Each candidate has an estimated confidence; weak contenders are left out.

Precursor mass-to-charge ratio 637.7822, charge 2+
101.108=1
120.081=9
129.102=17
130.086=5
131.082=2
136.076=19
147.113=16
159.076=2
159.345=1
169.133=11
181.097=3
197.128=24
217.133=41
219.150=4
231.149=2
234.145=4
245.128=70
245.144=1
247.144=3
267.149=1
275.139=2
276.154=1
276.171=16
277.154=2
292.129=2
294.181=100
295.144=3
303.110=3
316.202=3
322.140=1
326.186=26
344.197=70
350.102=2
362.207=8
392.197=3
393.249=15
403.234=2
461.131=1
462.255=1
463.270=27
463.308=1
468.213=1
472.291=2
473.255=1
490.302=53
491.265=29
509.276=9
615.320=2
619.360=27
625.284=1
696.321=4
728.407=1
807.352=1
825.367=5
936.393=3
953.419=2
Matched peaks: y(1)+ (147.113) | y(2)+ (234.145) | y(4)+ (462.255) | y(5)+ (625.284) | y(6)+ (696.321) | y(7)+ (825.367) | y(8)+ (953.419) | b(2)+ (159.076) | b(3)+ (322.140) | y(1)-H2O+ (129.102) | y(1)-NH3+ (130.086) | y(7)-H2O+ (807.352) | y(8)-NH3+ (936.393) | y(8)-H2O++ (468.213) | a(2)+ (131.082) | imm K (101.108) | imm Y (136.076)
Shortlist:
- SAYQEAM[Dioxidation]DISK (uncertain)

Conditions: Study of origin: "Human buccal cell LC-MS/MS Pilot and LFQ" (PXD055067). Source species: Homo sapiens. Recorded for this sample: material: buccal epithelial cells; clinical group: schizophrenia. The sample was digested using trypsin. The fragmentation method was HCD, and the measurements were made on Q Exactive HF-X.